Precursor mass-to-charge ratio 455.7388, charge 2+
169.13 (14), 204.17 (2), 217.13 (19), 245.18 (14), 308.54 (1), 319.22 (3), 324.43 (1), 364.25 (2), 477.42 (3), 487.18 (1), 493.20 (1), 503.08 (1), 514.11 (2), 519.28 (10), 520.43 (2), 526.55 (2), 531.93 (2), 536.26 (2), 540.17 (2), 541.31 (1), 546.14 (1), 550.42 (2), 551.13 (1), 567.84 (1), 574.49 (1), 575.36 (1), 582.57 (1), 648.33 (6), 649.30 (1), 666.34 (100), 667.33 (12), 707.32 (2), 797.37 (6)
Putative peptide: LMFTVDGK (99%)
PTMs: none | Precursor error: +0.1 ppm | Share of listed intensity explained: 80% | Taxon: Bdellovibrio bacteriovorus | Measured neutral mass: 909.463 Da
What each peak is:
204.17 → y2
217.13 → a2
245.18 → b2
319.22 → y3
493.20 → b4
519.28 → y5
520.43 → y5+i
648.33 → y6-H2O
666.34 → y6
667.33 → y6+i
707.32 → b6
797.37 → y7

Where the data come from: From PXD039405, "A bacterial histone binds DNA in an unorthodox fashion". Conditions of this sample: organism: Bdellovibrio bacteriovorus; material: cells; extract: sucrose gradient top fraction (soluble cytosolic proteins); method: LTQ Orbitrap Velos, CID, 120 min stepped gradient. Cleaved with trypsin. Ion dissociation was performed by CID. Fragments were measured at unit resolution, so match them within 0.5 m/z.